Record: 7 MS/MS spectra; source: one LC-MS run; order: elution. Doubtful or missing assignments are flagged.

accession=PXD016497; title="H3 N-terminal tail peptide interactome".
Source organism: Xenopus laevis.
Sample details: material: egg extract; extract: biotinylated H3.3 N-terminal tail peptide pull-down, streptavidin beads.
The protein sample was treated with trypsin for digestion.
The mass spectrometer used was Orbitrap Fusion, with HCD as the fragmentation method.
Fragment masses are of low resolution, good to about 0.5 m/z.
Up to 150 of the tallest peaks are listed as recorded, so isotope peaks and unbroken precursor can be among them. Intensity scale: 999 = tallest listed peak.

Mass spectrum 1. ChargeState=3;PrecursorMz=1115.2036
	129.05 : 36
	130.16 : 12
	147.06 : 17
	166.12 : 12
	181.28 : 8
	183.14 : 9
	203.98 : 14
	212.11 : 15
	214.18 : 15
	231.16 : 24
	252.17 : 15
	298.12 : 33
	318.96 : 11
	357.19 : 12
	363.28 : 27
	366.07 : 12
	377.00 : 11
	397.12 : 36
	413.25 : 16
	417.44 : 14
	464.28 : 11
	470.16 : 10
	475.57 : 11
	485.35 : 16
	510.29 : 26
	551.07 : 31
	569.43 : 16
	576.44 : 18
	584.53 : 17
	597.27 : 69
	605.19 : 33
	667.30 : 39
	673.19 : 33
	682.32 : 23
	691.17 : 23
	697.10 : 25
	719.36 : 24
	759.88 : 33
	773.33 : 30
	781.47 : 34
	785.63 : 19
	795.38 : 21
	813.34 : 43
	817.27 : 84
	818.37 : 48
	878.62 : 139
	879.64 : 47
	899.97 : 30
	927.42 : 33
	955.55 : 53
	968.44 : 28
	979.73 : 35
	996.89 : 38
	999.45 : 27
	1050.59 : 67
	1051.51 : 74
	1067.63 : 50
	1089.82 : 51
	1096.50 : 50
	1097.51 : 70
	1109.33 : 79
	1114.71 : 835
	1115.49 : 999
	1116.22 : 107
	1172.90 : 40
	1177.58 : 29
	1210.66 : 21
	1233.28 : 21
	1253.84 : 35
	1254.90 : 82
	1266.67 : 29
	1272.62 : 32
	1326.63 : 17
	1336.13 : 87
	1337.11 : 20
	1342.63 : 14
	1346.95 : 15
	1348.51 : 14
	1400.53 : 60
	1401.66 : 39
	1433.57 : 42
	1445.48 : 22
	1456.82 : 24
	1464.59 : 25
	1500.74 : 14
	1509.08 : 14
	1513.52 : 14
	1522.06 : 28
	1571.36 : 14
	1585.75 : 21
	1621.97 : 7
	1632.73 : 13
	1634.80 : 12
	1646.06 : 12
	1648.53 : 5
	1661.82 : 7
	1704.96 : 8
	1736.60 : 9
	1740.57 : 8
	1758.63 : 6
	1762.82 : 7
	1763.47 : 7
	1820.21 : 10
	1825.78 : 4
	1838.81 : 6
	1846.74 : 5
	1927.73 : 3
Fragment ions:
y1 147.06
y2 203.98
y10 955.55
y13 1272.62
y15 1456.82
y16 1585.75
y22²⁺ 1172.90
y23²⁺ 1254.90
y24²⁺ 1336.13
y26²⁺ 1464.59
y27²⁺ 1522.06
b6 673.19
b8 999.45
b9²⁺ 551.07
b11 1342.63
b14 1758.63
y1-H2O 129.05
y14-NH3 1326.63
b10-H2O 1210.66
b14-H2O 1740.57
precursor-H2O³⁺ 1109.33
Possible sequences:
1) SDVNKEYYTQNMEREIAN[Deamidated]SDGTRPVGALGK | 0.80

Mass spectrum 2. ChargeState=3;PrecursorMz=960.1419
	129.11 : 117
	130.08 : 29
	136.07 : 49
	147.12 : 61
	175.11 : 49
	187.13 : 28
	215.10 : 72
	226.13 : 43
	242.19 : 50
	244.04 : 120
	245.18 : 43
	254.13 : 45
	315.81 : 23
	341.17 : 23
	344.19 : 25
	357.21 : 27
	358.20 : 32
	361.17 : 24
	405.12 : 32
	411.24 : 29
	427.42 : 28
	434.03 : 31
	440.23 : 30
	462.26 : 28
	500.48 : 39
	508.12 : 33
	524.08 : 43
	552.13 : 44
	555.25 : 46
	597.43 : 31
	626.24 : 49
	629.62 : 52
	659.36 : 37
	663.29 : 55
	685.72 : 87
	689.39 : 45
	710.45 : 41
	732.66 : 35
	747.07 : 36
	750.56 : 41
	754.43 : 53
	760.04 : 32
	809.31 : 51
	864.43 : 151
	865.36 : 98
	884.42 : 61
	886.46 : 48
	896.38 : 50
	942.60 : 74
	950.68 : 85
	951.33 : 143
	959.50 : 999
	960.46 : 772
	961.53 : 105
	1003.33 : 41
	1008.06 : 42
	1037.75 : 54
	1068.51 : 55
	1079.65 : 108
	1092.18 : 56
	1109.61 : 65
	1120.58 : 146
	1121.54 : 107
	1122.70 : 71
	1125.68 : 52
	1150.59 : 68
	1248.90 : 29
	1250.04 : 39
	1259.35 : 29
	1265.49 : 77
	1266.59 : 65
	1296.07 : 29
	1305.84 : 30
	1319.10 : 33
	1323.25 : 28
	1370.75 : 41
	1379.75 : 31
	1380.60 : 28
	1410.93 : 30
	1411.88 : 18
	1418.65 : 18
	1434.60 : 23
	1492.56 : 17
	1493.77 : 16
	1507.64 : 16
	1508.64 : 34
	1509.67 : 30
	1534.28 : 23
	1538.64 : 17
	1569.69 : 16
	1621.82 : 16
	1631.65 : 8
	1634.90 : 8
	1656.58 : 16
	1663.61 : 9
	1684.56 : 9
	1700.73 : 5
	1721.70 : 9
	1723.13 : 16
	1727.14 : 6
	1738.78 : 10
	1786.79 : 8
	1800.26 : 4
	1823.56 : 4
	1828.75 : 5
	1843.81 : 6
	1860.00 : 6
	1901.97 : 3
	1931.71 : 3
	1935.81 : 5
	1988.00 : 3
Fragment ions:
y1 175.11
y2 361.17
y5 710.45
y7 864.43
y9 1079.65
y10 1150.59
y11 1265.49
y13 1507.64
y13²⁺ 754.43
y15 1721.70
b11²⁺ 629.62
b12 1370.75
b12²⁺ 685.72
b13²⁺ 750.56
b17²⁺ 950.68
b23²⁺ 1259.35
y2-NH3 344.19
b2-NH3 226.13
a2 215.10
immonium Y 136.07
y7 iso1 865.36
y11 iso1 1266.59
Possible sequences:
1) KNIM[Oxidation]EKEPAVTIEIDATNPGYDAWR at M+1 | 0.95
Monoisotopic mass: 2876.4015 Da
Protein match: TRPM8 channel-associated factor homolog (LOC108711268, A0A1L8GZZ1)
Taxon: Xenopus laevis
Order not shown by the fragments: K1-V10, P19-G20, Y21-A23

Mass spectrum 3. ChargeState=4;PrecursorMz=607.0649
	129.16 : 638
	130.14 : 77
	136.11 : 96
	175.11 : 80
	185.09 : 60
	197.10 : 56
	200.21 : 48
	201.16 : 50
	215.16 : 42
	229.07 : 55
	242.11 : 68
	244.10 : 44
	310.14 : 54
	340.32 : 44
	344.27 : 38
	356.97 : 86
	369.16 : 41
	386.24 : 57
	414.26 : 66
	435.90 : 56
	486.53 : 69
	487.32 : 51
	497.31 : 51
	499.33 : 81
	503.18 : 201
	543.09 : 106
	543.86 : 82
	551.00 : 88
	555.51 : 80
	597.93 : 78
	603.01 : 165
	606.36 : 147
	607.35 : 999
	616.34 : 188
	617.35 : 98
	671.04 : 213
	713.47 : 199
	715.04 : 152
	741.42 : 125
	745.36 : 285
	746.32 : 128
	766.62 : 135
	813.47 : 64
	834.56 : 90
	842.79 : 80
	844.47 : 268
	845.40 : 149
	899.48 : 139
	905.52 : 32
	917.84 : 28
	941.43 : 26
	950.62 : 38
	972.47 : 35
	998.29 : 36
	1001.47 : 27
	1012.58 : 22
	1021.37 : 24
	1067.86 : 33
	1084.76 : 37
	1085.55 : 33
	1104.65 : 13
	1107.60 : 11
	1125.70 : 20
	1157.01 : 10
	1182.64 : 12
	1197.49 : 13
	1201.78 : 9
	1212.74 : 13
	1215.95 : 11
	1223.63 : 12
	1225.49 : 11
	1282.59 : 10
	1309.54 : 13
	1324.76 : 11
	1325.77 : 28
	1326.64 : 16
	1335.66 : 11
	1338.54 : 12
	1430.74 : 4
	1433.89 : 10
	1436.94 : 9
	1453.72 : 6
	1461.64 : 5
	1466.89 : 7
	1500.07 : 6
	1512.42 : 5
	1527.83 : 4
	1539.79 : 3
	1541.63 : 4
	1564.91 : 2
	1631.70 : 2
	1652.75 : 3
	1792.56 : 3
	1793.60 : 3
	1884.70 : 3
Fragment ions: nothing assigned
Possible sequences: no reliable match

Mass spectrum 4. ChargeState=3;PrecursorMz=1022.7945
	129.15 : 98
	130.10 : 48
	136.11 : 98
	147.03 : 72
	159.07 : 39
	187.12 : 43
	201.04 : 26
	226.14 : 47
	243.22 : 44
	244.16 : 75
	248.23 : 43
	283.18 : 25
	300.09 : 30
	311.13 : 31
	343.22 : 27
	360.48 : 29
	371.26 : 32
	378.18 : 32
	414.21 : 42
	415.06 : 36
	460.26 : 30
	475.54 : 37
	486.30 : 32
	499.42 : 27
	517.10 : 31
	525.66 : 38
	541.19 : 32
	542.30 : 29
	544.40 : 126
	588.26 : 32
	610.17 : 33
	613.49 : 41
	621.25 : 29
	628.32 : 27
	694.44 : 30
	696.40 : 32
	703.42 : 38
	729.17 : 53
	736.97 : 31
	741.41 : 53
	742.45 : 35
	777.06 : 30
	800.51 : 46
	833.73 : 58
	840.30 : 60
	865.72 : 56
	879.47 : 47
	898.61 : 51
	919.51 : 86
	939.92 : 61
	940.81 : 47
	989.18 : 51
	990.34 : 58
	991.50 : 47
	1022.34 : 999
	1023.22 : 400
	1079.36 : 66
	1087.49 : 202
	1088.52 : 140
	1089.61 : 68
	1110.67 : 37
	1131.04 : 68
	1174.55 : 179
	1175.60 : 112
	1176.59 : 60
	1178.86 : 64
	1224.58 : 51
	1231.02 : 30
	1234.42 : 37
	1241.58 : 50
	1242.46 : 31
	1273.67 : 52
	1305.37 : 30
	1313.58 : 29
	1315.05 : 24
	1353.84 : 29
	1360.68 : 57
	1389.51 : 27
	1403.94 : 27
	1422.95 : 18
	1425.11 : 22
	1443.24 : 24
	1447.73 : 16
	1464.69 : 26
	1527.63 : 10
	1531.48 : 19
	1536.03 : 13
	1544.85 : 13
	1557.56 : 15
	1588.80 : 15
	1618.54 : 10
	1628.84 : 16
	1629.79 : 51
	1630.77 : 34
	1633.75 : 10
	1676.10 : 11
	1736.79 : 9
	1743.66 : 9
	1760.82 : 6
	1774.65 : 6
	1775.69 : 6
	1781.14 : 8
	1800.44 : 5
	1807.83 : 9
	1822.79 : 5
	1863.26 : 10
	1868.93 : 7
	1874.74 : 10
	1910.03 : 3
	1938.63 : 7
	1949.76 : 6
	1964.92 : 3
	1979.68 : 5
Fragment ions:
y1 147.03
y2 248.23
y4 460.26
y5 588.26
y6 703.42
y8 919.51
y10 1087.49
y10²⁺ 544.40
y11 1174.55
y12 1273.67
y13 1360.68
y14 1447.73
b4 486.30
b6 729.17
b9 1241.58
b9²⁺ 621.25
b12 1618.54
y1-H2O 129.15
y17-NH3 1807.83
b14-H2O 1774.65
b15-NH3 1874.74
immonium Y 136.11
immonium W 159.07
y10 iso1 1088.52
y11 iso1 1175.60
b9 iso1 1242.46
b14-H2O iso1 1775.69
Possible sequences:
1) NQDKDQWYYFDDSSVSPASEDQIVTK at M+1 | 0.99
Monoisotopic mass: 3064.3574 Da
Order not shown by the fragments: N1-K4, D5-Q6, W7-Y9, F10-D12, P17-A18, S19-E20, I23-V24

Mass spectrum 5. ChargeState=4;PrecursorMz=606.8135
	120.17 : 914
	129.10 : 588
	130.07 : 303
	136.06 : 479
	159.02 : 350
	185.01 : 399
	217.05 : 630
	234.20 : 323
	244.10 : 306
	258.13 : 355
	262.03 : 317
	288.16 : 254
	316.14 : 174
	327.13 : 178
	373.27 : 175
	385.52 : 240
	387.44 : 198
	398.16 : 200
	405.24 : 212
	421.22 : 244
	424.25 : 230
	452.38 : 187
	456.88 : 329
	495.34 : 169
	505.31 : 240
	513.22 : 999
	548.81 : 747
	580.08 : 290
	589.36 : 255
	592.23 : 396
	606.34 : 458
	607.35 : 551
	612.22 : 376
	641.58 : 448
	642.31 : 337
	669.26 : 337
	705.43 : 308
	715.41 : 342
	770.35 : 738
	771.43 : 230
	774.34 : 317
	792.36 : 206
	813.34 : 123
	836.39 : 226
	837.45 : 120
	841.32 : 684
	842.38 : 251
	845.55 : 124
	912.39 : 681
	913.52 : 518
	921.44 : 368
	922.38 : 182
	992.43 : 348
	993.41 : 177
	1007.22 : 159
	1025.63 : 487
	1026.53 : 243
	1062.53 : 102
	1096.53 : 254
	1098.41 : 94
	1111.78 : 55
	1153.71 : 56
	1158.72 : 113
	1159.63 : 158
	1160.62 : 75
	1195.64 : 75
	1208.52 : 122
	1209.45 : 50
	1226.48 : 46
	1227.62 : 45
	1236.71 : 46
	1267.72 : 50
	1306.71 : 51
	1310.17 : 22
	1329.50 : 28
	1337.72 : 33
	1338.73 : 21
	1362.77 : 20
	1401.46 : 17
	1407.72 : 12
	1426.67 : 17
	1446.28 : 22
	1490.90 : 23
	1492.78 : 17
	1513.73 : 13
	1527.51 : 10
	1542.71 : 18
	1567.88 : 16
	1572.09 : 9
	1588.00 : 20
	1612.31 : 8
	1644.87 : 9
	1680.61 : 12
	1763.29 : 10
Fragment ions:
y4 513.22
y5 612.22
y7 770.35
y7²⁺ 385.52
y8 841.32
y8²⁺ 421.22
y9 912.39
y9²⁺ 456.88
y10 1025.63
y11 1096.53
y11²⁺ 548.81
y12 1195.64
y13²⁺ 641.58
y14²⁺ 715.41
b4 505.31
b5 592.23
b6 705.43
b7 792.36
b8 921.44
b9 992.43
b11 1226.48
y12-H2O²⁺ 589.36
b7-H2O 774.34
b11-H2O 1208.52
immonium F 120.17
y7 iso1 771.43
y8 iso1 842.38
b8 iso1 922.38
b9 iso1 993.41
y10 iso1 1026.53
b11-H2O iso1 1209.45
Possible sequences:
1) KNFDSISEAFSVALAASAVSHNR at M+3 | 0.99
Monoisotopic mass: 2420.2084 Da
Protein match: Dolichyl-diphosphooligosaccharide--protein glycosyltransferase subunit 2 (rpn2.L, A0A8J0U5P7)
Taxon: Xenopus laevis
Order not shown by the fragments: K1-D4, S17-A18, S20-R23

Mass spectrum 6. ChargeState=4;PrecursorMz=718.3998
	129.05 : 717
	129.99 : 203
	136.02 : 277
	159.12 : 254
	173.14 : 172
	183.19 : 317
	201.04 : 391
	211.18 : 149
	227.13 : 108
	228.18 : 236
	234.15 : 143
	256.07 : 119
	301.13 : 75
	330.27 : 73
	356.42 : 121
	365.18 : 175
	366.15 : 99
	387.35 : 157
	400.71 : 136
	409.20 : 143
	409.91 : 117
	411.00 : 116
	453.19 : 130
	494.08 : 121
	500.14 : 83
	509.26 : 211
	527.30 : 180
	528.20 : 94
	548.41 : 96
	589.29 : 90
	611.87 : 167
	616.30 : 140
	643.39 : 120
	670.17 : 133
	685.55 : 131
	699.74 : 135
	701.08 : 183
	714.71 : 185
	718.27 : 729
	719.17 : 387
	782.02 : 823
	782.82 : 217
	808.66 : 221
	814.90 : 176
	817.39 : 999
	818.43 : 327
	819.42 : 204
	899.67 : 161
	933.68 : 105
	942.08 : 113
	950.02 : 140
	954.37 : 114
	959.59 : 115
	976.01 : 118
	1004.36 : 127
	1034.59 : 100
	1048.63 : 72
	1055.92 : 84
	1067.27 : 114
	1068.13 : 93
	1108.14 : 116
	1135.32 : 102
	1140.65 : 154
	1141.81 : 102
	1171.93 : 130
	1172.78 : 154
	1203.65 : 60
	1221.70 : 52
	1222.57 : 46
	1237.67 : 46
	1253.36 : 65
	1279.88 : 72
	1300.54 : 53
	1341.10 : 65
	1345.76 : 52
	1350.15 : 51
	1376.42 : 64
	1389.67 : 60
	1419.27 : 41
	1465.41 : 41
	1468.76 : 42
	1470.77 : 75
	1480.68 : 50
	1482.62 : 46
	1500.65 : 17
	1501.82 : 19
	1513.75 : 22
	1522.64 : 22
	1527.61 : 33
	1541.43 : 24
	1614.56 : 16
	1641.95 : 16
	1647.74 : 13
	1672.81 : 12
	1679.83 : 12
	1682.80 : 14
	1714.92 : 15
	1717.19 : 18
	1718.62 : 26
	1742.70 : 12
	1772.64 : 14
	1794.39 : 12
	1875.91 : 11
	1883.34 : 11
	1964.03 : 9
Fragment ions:
y2 234.15
y3 365.18
y4 494.08
y7 817.39
y7²⁺ 409.20
y8 954.37
y9 1140.65
y12 1468.76
y18²⁺ 1067.27
y20²⁺ 1171.93
y20³⁺ 782.02
y21²⁺ 1221.70
y21³⁺ 814.90
b2 201.04
b5 527.30
b22²⁺ 1253.36
y1-H2O 129.05
y5-H2O 589.29
b5-H2O 509.26
b9-H2O 933.68
a2 173.14
y3²⁺ or b2-H2O 183.19
b17-NH3²⁺ or b17-H2O²⁺ 950.02
immonium W 159.12
y7 iso1 818.43
y9 iso1 1141.81
Possible sequences:
1) EAVKVPLTLAEHINTLWHPLLEMSK at M+1 | 0.99
Monoisotopic mass: 2868.5572 Da
Order not shown by the fragments: E1-A2, V3-K4, P6-L7, T8-I13, N14-L16, P19-L21, S24-K25

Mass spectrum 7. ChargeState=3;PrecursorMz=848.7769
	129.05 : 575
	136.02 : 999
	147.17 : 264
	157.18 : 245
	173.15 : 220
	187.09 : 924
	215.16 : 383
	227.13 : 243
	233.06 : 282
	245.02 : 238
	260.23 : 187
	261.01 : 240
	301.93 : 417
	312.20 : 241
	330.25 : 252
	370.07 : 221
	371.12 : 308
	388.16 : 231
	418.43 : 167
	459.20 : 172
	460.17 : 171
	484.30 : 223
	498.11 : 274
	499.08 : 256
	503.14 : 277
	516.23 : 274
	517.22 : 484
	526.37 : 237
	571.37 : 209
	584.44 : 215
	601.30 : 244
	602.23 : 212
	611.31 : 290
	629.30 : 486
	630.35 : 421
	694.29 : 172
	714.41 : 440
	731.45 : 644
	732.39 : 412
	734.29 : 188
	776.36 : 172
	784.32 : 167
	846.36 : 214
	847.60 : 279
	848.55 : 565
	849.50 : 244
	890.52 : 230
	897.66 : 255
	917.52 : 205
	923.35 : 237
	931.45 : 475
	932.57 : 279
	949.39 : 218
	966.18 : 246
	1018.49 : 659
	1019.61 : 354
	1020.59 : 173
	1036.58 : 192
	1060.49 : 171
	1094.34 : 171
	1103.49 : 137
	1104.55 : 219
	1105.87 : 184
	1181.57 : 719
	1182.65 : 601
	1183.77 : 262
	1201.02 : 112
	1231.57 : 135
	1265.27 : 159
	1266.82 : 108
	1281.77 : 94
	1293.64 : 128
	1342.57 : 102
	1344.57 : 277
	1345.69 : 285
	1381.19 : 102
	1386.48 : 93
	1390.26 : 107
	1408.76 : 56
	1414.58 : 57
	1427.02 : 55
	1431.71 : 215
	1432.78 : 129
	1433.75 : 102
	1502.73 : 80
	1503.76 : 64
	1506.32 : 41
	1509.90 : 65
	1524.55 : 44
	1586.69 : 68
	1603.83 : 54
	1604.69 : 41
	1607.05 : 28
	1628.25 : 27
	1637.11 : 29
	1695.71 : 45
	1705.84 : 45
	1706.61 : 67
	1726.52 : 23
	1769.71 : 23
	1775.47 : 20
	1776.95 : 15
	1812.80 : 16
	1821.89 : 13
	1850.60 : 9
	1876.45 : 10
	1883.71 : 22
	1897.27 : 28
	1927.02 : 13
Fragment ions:
y1 147.17
y2 260.23
y3 388.16
y4 517.22
y5 630.35
y6 731.45
y8 931.45
y9 1018.49
y10 1181.57
y12 1431.71
y13 1502.73
y14 1603.83
b2 215.16
b3 330.25
b4 459.20
b5 516.23
b6 629.30
b17 1812.80
y1-H2O 129.05
y3-NH3 371.12
y12-NH3 1414.58
y14-NH3 1586.69
b5-H2O 498.11
b6-H2O 611.31
a2 187.09
a6 601.30
y11 or b13-H2O 1344.57
immonium Y 136.02
y8 iso1 932.57
y9 iso1 1019.61
y10 iso1 1182.65
y12 iso1 1432.78
y13 iso1 1503.76
y14 iso1 1604.69
Possible sequences:
1) TLDEGIPLTTASYYSSITLEQLK at M+1 | 0.99
Monoisotopic mass: 2542.3054 Da
Protein match: Queuosine 5'-phosphate N-glycosylase/hydrolase (XELAEV_18044906mg, A0A974BZI5)
Taxon: Xenopus laevis
Order not shown by the fragments: T1-L2, P7-T9, S12-Y13, S16-I17